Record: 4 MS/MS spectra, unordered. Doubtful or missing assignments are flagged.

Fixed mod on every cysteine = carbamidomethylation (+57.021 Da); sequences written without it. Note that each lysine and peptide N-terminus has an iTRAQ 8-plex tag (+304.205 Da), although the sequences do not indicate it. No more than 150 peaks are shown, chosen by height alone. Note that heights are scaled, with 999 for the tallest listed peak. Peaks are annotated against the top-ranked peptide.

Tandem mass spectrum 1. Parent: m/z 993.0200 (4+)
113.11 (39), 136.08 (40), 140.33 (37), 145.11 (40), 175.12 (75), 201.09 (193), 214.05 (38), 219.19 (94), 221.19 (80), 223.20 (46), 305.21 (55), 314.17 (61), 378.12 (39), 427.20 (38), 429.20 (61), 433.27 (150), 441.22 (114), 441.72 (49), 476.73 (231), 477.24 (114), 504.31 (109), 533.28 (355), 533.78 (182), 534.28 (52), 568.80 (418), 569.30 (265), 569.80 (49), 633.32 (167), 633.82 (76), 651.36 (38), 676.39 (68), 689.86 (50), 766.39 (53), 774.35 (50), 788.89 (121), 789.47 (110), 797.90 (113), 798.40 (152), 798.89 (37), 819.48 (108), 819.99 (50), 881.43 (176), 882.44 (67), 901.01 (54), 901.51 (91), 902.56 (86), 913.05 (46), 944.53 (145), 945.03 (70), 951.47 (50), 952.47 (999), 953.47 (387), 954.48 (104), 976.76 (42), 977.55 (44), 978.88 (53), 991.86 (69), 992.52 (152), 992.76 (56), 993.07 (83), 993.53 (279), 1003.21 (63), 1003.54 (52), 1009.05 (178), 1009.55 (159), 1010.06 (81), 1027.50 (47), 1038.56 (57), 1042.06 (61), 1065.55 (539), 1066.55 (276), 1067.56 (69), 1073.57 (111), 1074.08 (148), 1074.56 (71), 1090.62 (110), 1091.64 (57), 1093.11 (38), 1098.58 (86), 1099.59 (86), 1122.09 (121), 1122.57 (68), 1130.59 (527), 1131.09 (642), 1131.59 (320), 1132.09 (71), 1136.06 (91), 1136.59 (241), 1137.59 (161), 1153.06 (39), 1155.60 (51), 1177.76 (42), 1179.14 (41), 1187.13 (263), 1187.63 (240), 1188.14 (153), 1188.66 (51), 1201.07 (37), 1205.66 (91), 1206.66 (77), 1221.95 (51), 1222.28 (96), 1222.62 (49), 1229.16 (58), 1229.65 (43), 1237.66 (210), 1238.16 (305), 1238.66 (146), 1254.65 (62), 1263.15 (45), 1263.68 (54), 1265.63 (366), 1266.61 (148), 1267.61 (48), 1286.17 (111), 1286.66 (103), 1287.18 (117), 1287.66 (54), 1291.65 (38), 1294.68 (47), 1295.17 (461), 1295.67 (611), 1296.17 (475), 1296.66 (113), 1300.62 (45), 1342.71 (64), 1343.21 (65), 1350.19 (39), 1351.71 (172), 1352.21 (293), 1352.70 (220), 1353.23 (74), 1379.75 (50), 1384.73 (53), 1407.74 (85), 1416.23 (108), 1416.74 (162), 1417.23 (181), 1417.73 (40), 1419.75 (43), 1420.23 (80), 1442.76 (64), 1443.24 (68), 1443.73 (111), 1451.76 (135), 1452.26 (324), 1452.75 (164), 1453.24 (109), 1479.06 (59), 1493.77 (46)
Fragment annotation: 175.12: y(1) +R, 676.39: y(5), 789.47: y(6) +I, 902.56: y(7) +L, 1090.62: y(9) +ST, 1205.66: y(10) +D, 819.48: y(11) 2+ +K, 901.01: y(12) 2+ +Y, 944.53: y(13) 2+ +S, 1009.05: y(14) 2+ +E, 1073.57: y(15) 2+ +E, 1130.59: y(16) 2+ +N, 1187.13: y(17) 2+ +L, 1237.66: y(18) 2+ +T, 1295.17: y(19) 2+ +D, 1351.71: y(20) 2+ +L, 1416.23: y(21) 2+ +E, 1451.76: y(22) 2+ +A, 433.27: b(1) +Q, 504.31: b(2) +A, 766.39: b(4) +FD, 881.43: b(5) +D, 952.47: b(6) +A, 1065.55: b(7) +I, 1136.59: b(8) +A, 1265.63: b(9) +E, 1122.09: y(16)-NH3 2+, 1229.16: y(18)-NH3 2+, 1286.17: y(19)-H2O 2+, 1342.71: y(20)-H2O 2+, 1407.74: y(21)-NH3 2+, 1419.75: y(22)-CH4SO 2+, 1442.76: y(22)-H2O 2+, 1443.24: y(22)-NH3 2+, 201.09: internal AE, 314.17: internal IAE, 429.20: internal AELD, 136.08: imm Y, 113.11: reporter, 901.51: y(12) 2+ isotope, 945.03: y(13) 2+ isotope, 953.47: b(6) isotope, 954.48: b(6) 2nd isotope, 1009.55: y(14) 2+ isotope, 1010.06: y(14) 2+ 2nd isotope, 1066.55: b(7) isotope, 1067.56: b(7) 2nd isotope, 1074.08: y(15) 2+ isotope, 1131.09: y(16) 2+ isotope, 1131.59: y(16) 2+ 2nd isotope, 1132.09: y(16) 2+ 3rd isotope, 1137.59: b(8) isotope, 1187.63: y(17) 2+ isotope, 1188.14: y(17) 2+ 2nd isotope, 1206.66: y(10) isotope, 1238.16: y(18) 2+ isotope, 1238.66: y(18) 2+ 2nd isotope, 1295.67: y(19) 2+ isotope, 1296.17: y(19) 2+ 2nd isotope, 1343.21: y(20)-H2O 2+ isotope, 1352.21: y(20) 2+ isotope, 1416.74: y(21) 2+ isotope, 1443.73: y(22)-NH3 2+ isotope, 1452.26: y(22) 2+ isotope, 1452.75: y(22) 2+ 2nd isotope, 1453.24: y(22) 2+ 3rd isotope
Call: QAFDDAIAELDTLNEESYKDSTLIM[Oxidation]QLLR isolated at M+2
Chance of being right: 99%
Theoretical neutral mass: 3966.0393 Da | Organism: Phaeodactylum tricornutum

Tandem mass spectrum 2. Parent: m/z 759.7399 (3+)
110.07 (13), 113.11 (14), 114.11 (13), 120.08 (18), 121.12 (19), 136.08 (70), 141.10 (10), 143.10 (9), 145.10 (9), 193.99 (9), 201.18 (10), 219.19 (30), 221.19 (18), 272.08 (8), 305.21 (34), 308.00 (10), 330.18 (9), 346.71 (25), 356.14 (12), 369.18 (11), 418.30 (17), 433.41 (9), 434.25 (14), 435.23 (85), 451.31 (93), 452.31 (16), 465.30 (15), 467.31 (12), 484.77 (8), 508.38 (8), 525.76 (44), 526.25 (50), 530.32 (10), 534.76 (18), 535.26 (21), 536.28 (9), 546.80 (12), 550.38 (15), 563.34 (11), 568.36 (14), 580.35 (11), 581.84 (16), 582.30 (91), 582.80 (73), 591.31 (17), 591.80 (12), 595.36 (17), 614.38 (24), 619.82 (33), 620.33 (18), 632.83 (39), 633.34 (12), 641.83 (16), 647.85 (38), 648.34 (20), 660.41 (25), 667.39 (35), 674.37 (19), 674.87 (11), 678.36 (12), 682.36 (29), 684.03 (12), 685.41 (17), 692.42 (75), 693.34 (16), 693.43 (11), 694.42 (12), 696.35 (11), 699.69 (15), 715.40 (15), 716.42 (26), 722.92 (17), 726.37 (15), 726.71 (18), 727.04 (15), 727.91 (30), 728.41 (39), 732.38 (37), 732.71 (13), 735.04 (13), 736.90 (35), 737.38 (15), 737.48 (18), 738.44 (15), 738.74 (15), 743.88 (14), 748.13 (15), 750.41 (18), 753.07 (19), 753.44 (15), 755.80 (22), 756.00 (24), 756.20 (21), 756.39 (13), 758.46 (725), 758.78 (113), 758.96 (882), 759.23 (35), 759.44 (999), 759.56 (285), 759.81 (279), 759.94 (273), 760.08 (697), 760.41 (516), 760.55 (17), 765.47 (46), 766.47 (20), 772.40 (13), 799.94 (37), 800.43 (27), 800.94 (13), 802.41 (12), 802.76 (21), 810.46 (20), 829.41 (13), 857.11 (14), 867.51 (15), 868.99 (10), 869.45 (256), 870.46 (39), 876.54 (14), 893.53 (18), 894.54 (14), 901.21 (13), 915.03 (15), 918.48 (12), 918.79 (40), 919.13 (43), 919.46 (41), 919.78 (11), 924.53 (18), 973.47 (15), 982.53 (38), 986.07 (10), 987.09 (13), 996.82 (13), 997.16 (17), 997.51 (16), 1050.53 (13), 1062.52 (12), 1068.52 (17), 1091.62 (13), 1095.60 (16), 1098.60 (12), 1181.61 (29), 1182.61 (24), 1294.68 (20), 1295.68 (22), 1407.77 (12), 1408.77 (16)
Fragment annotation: 772.40: y(7), 869.45: y(8) +P, 435.23: y(8) 2+, 982.53: y(9) +I, 1095.60: y(10) +I, 1068.52: b(8), 1181.61: b(9) +L, 1294.68: b(10) +I, 1407.77: b(11) +I, 1050.53: b(8)-H2O, 305.21: cleaved tag, 113.11: reporter, 114.11: reporter, 121.12: reporter, 870.46: y(8) isotope, 1182.61: b(9) isotope, 1295.68: b(10) isotope, 1408.77: b(11) isotope
Call: GNGTSM[Oxidation]ISLIIPPGDQISR isolated at M+1
Chance of being right: 40%
Other candidates: GN[Deamidated]GTSM[Oxidation]ISLIIPPGDQISR (5%)
Either deamidation, or the instrument picked a heavier isotope.

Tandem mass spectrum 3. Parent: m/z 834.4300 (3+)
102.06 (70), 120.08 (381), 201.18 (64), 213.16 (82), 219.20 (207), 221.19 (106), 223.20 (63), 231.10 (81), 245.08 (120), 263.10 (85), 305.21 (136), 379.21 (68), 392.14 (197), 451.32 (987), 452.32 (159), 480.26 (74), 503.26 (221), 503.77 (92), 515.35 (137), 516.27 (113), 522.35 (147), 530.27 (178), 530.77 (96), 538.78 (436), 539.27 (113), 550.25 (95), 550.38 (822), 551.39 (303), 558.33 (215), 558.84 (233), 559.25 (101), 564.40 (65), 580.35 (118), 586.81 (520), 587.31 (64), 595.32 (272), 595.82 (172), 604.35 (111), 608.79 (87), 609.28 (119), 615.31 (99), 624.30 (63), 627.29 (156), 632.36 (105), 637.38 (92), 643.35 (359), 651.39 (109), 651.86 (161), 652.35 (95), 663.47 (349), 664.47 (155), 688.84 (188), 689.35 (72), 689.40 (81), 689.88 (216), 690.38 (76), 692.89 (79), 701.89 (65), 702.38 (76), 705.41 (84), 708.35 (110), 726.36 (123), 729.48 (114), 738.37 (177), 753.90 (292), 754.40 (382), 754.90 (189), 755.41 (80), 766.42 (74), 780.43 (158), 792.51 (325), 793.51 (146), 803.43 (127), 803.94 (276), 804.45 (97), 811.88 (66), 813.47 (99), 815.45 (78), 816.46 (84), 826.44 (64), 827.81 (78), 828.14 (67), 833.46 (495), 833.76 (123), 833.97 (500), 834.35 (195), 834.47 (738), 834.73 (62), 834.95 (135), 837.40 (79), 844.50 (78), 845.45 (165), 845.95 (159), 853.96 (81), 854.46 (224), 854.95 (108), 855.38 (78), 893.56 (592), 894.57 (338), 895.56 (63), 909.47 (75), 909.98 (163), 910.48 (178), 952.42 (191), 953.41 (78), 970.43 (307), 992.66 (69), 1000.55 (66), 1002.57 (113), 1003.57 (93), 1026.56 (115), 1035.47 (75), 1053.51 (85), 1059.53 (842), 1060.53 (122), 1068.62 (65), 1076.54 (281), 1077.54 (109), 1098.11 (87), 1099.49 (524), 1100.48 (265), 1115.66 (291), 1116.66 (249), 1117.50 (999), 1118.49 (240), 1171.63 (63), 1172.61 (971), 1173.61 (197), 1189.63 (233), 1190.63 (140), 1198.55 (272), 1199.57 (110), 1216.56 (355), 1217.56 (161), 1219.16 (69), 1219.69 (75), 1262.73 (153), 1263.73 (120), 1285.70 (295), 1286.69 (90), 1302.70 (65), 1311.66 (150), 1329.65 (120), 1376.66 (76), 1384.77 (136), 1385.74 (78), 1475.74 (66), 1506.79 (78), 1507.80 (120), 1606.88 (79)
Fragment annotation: 379.21: y(3) +GFR, 480.26: y(4) +T, 627.29: y(5) +M[Oxidation], 726.36: y(6) +V, 970.43: y(8) +DE, 1117.50: y(9) +F, 559.25: y(9) 2+, 1216.56: y(10) +V, 608.79: y(10) 2+, 1329.65: y(11) +L, 604.35: b(3) +DLA, 705.41: b(4) +T, 1059.53: b(8), 1172.61: b(9) +L, 1285.70: b(10) +L, 1384.77: b(11) +V, 609.28: y(5)-H2O, 708.35: y(6)-H2O, 837.40: y(7)-H2O, 952.42: y(8)-H2O, 1099.49: y(9)-H2O, 550.25: y(9)-H2O 2+, 1198.55: y(10)-H2O, 1311.66: y(11)-H2O, 1506.79: y(14)-CH4SO, 392.14: internal FDE, 102.06: imm E, 1060.53: b(8) isotope, 1100.48: y(9)-H2O isotope, 1118.49: y(9) isotope, 1173.61: b(9) isotope, 1217.56: y(10) isotope, 1507.80: y(14)-CH4SO isotope
Call: DLATEN[Ammonia-loss]GALLVFDEVM[Oxidation]TGFR
Chance of being right: 55%

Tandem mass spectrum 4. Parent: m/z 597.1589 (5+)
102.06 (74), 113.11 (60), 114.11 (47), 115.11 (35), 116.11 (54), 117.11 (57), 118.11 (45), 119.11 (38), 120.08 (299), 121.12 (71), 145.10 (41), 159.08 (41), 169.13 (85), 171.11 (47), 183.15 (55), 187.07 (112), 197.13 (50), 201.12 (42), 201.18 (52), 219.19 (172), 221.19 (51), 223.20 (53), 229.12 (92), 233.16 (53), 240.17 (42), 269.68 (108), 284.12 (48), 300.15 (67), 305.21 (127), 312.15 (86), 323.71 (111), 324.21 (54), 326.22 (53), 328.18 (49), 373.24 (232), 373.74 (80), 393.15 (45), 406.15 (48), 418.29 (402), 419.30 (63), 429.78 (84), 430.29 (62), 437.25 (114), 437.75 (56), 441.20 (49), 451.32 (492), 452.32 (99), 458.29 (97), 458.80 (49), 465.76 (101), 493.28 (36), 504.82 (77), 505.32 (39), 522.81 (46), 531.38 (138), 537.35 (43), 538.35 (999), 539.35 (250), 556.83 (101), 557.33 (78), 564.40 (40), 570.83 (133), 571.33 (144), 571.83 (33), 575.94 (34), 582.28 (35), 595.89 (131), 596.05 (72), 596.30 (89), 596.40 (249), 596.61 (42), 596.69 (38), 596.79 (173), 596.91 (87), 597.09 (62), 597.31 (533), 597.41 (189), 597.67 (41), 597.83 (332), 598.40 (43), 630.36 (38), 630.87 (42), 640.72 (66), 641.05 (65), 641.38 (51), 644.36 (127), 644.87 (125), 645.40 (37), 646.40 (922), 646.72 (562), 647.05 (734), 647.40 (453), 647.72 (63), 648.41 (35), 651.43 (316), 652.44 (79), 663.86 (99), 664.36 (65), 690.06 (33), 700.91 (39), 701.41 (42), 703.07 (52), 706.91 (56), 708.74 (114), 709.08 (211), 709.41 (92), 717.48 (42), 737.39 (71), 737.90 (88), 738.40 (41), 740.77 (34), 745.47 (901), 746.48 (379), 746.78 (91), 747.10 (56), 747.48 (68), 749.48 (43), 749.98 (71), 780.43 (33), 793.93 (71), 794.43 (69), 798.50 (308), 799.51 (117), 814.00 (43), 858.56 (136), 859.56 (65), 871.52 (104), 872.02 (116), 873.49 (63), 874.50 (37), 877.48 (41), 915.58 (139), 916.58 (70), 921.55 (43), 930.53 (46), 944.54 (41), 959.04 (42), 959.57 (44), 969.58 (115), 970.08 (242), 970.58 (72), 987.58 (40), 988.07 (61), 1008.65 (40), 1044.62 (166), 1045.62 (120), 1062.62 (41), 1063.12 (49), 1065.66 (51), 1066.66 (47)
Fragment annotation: 451.32: y(1) +K, 538.35: y(2) +S, 269.68: y(2) 2+, 651.43: y(3) +L, 326.22: y(3) 2+, 798.50: y(4) +F, 1008.65: y(6) +PI, 504.82: y(6) 2+, 1065.66: y(7) +G, 749.48: y(8) 2+ +K, 814.00: y(9) 2+ +E, 871.52: y(10) 2+ +D, 969.58: y(12) 2+ +PV, 646.72: y(12) 3+, 1062.62: y(14) 2+ +GE, 708.74: y(14) 3+, 418.29: b(1) +I, 531.38: b(2) +I, 646.40: b(3) +N[Deamidated], 745.47: b(4) +V, 858.56: b(5) +I, 915.58: b(6) +G, 1044.62: b(7) +E, 987.58: b(13) 2+, 717.48: a(4), 159.08: internal GE-CO, 169.13: internal PV-CO, 171.11: internal IG, 187.07: internal GE, 197.13: internal PV, 201.12: internal LS, 229.12: internal IN[Deamidated], 284.12: internal GEP, 300.15: internal IGE, 312.15: internal PVD, 328.18: internal IN[Deamidated]V, 873.49: internal PVDEK, 102.06: imm E, 305.21: cleaved tag, 113.11: reporter, 114.11: reporter, 115.11: reporter, 116.11: reporter, 117.11: reporter, 118.11: reporter, 119.11: reporter, 121.12: reporter, 419.30: b(1) isotope, 452.32: y(1) isotope, 539.35: y(2) isotope, 647.05: y(12) 3+ isotope, 652.44: y(3) isotope, 709.08: y(14) 3+ isotope, 709.41: y(14) 3+ 2nd isotope, 746.48: b(4) isotope, 747.48: b(4) 2nd isotope, 749.98: y(8) 2+ isotope, 799.51: y(4) isotope, 859.56: b(5) isotope, 872.02: y(10) 2+ isotope, 874.50: internal PVDEK isotope, 916.58: b(6) isotope, 970.08: y(12) 2+ isotope, 970.58: y(12) 2+ 2nd isotope, 1045.62: b(7) isotope, 1063.12: y(14) 2+ isotope, 1066.66: y(7) isotope
Call: IIN[Deamidated]VIGEPVDEKGPIFLSK
Chance of being right: 99%
Theoretical neutral mass: 2980.7617 Da | Organism: Phaeodactylum tricornutum

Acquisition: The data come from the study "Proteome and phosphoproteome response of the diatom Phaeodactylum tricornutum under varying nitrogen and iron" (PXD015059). Organism of origin: Phaeodactylum tricornutum. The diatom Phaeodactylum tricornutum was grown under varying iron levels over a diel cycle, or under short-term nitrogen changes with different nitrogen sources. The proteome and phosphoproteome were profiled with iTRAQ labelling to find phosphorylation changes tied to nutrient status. Proteins were cut into peptides with trypsin. What were the spectra measured on? LTQ Orbitrap Velos.